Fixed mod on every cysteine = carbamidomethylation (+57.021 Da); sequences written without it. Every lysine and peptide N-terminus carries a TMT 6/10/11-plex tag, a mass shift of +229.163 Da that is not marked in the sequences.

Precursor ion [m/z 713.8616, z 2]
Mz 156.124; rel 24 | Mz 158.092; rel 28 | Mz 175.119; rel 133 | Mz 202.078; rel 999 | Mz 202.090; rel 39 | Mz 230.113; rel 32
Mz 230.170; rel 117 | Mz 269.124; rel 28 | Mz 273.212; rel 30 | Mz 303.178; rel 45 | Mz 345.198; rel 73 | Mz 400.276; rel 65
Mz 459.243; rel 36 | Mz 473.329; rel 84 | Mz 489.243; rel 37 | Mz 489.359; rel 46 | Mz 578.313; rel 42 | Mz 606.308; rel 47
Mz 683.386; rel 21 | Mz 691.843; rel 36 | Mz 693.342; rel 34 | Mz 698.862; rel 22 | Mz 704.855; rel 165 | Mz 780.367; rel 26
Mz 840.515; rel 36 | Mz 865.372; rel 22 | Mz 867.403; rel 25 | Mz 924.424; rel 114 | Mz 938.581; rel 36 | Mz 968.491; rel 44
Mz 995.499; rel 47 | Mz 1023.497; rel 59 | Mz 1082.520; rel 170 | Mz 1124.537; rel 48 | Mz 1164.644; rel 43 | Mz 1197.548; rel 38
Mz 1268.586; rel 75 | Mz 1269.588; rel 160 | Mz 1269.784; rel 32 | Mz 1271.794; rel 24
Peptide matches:
#1 DGGFSSSGVTQR	99%
PTMs: only the fixed ones; Monoisotopic mass: 1425.7051 Da; Precursor error: +2.5 ppm; Intensity explained: 39%; Backbone bonds with an ion: 10 of 11; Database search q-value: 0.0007; Residues whose order the peaks leave open: none
Ion assignments: y(1) (175.119), y(2) (303.178), y(9) (968.491), y(11) (1082.520), b(1) (345.198), b(3) (459.243), b(4) (606.308), b(5) (693.342), b(6) (780.367), b(7) (867.403), b(8) (924.424), b(9) (1023.497), b(10) (1124.537), y(1)-NH3 (158.092), a(4) (578.313), a(9) (995.499), parent-H2O++ (704.855), intact tag (230.170)

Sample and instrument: The sample analysed here came from Chryseobacterium sp. P567. Conditions of this sample: strain: WX1; material: cells; time: 24 h; medium: doxycycline degradation medium. Enzyme used for proteolysis: trypsin. Setup: Orbitrap Exploris 480, HCD.